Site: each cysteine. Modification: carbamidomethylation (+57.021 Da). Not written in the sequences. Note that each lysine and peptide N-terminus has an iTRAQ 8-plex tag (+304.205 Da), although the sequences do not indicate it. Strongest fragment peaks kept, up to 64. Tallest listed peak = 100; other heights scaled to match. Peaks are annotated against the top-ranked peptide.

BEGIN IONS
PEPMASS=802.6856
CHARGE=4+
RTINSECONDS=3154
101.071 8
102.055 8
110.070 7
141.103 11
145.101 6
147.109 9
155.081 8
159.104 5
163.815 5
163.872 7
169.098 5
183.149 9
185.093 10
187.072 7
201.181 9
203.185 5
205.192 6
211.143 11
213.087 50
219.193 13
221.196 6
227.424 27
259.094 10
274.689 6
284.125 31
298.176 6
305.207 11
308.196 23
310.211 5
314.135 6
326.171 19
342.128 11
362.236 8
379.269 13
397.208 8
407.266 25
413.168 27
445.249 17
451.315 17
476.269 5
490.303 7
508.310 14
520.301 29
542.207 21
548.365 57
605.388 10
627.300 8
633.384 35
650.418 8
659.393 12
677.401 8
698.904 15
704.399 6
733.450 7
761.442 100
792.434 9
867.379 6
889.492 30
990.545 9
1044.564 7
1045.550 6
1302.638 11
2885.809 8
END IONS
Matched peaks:
imm. Q 101.071
imm. E 102.055
AP-CO internal 141.103
PG internal 155.081
AP internal 169.098
LP-CO internal 183.149
PD-CO internal 185.093
GE internal 187.072
LP internal 211.143
PD internal 213.087
EE internal 259.094
y2²⁺ 274.689
PGE internal 284.125
VTP internal 298.176
PPL internal 308.196
PLV internal 310.211
TPD internal 314.135
LPD internal 326.171
PDE internal 342.128
b1 362.236
PDIA internal 397.208
PPLV internal 407.266
PGEE internal 413.168
y5²⁺ 445.249
y1 451.315
PPLVT internal 508.310
b3 520.301
PGEEE internal 542.207
y2 548.365
a4 605.388
b4 633.384
y3-H2O 659.393
y3 677.401
y10²⁺ 698.904
a5 733.450
b5 761.442
y4 792.434
y5 889.492
y6 990.545
b8 1044.564
b10 1302.638
Ranking:
1. GTGLQPGEEELPDIAPPLVTPDEPK	very strong, 99%
Precursor mass error: -1.2 ppm
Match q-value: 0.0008
Protein: Ubiquitin carboxyl-terminal hydrolase (USP5, A0A8C2N9C8)
Residues: 604-628
Observed mass: 3206.713 Da
Order not fixed by the main ion series: T2-G3, P6-E8, L11-A15, P16-V19

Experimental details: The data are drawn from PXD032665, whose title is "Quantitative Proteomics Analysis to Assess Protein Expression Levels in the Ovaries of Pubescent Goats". Material from Capra hircus was analysed. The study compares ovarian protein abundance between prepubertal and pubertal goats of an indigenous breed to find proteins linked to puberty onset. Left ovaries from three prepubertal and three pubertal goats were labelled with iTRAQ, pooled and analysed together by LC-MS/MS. Recorded for this sample: strain: Anhui white goat; material: ovary; itraq mix: prepubertal and pubertal ovaries. enzyme=trypsin. Instrument: Q Exactive HF.